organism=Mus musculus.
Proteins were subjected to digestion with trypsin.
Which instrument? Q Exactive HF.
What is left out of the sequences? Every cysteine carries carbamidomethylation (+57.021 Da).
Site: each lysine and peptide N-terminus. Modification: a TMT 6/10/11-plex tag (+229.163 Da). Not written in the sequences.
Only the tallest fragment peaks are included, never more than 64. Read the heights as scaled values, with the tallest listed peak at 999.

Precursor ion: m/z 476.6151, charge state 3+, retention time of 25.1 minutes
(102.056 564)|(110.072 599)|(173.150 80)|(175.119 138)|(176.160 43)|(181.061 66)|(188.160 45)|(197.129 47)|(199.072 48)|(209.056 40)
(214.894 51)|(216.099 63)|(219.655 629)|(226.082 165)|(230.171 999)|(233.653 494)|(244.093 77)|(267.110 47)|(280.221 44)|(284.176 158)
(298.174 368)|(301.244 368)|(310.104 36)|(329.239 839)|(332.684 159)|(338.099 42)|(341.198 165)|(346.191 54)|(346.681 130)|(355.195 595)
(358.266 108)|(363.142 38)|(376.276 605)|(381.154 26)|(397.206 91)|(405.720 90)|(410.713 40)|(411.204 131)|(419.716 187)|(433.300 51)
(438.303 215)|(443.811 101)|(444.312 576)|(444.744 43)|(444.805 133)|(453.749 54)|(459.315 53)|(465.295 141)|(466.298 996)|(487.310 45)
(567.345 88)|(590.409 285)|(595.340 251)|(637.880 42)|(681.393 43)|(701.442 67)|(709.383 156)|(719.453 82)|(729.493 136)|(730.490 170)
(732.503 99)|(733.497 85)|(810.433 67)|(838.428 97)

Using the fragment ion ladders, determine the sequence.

Given a precursor m/z of 476.6151 and a charge of 3+, the neutral mass equals 1426.823 Da.

The y-ion series, read from the C-terminus, with a start of 19.018 (water plus a proton):
y1 376.276: +357.258 = K(+229.16)
y3 590.409: +214.133 = a gap that could be L/I + T
y4 719.453: +129.044 = E
From the final y ion to the whole peptide (MH+): 708.38 = an unread stretch

In the b series, reading runs from the N-terminus and begins at a proton (1.007):
b1 329.239: +328.232 = V with the terminal +229.16
b2 466.298: +137.059 = H
b3 595.340: +129.042 = E
b4 709.383: +114.043 = N
b5 838.428: +129.045 = E
Beyond the last b ion, up to the whole peptide (MH+, less water): 571.39 = an unread stretch

Reading, N- to C-terminus: VHENE<gap 214.133>K (unresolved stretches are given as masses).

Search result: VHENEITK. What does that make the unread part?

IT accounts for the 214.133 gap (calc. 214.132).
The peptide's calculated mass is 1426.819 Da.

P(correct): 99%
Peak annotations: 102.056 [Imm-E]; 110.072 [Imm-H]; 216.099 [EN-CO internal]; 226.082 [EN-H2O internal]; 230.171 [cleaved tag]; 233.653 [b(2)++]; 244.093 [EN internal]; 267.110 [HE internal]; 298.174 [b(3)++]; 301.244 [a(1)]; 329.239 [b(1)]; 346.191 [b(4)-H2O++]; 346.681 [b(4)-NH3++]; 355.195 [b(4)++]; 358.266 [y(1)-H2O]; 363.142 [HEN-H2O internal]; 376.276 [y(1)]; 381.154 [HEN internal]; 410.713 [b(5)-H2O++]; 411.204 [b(5)-NH3++]; 419.716 [b(5)++]; 438.303 [a(2)]; 459.315 [y(2)-H2O]; 466.298 [b(2)]; 567.345 [a(3)]; 590.409 [y(3)]; 595.340 [b(3)]; 681.393 [a(4)]; 701.442 [y(4)-H2O]; 709.383 [b(4)]; 719.453 [y(4)]; 810.433 [a(5)]; 838.428 [b(5)]